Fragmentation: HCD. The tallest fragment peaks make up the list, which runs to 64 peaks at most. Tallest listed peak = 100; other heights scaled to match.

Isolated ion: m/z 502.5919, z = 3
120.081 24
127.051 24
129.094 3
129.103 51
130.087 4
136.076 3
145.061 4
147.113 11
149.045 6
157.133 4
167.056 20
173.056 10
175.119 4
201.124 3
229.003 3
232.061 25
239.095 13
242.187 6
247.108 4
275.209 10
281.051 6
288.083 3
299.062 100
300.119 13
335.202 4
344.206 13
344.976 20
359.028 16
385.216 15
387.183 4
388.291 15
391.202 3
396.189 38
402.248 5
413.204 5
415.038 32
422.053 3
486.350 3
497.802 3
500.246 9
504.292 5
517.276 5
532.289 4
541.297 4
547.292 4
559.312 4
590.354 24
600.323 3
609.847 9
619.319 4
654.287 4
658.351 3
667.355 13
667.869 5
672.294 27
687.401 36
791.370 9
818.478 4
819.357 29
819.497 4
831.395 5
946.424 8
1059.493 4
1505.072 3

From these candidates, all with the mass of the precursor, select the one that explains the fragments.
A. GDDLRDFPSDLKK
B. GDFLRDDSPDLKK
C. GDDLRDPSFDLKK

A
In terms of matched b and y ions, the counts are 12 for A, 8 for B and 8 for C.

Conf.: 0.99
Fragment ions: 120.081 [F immonium], 129.103 [y1-H2O], 130.087 [y1-NH3], 145.061 [a2], 147.113 [y1], 173.056 [b2], 275.209 [y2], 288.083 [b3], 300.119 [int PSD], 335.202 [y6-H2O^2], 344.206 [y6^2], 388.291 [y3], 413.204 [int PSDL], 500.246 [int DDLR], 532.289 [int LRDF], 541.297 [int PSDLK], 590.354 [y5], 609.847 [y10^2], 654.287 [b6-H2O], 658.351 [y11-H2O^2], 667.355 [y11^2], 672.294 [b6], 687.401 [y6], 791.370 [a7], 819.357 [b7]